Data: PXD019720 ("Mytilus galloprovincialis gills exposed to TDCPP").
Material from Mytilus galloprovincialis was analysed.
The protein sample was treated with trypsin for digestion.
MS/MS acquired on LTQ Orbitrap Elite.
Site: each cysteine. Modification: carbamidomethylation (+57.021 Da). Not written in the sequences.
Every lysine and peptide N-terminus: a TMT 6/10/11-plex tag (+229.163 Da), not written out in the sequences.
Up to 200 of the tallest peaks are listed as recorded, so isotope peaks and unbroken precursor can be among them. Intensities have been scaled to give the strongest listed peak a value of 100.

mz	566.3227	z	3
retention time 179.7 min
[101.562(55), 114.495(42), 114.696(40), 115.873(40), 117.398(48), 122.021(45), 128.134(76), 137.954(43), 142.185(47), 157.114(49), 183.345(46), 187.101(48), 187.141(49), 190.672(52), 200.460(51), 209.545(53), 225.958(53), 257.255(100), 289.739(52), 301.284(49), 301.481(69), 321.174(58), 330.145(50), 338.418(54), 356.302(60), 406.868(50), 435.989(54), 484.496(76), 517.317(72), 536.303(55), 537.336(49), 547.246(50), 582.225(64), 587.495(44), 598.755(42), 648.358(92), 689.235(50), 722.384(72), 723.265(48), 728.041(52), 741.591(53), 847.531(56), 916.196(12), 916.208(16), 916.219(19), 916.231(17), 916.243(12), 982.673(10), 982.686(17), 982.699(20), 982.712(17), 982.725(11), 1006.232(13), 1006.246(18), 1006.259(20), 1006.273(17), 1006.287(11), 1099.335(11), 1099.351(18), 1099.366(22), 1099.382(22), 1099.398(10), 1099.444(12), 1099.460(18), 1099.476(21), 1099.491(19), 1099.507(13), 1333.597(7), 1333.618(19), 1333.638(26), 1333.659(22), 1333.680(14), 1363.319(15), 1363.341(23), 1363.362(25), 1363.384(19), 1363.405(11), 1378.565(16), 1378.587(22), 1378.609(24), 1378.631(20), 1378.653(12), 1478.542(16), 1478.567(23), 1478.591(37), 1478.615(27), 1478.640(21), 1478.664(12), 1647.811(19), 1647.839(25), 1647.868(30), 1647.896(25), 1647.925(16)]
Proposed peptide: LSSMLITWCK
Reliability: probable, 90%
Precursor error: +0.3 ppm
Bonds covered: 4 of 9
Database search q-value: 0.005
Peak assignments:
536.30,y2
722.38,y3
517.32,b3
648.36,b4
128.13,tag reporter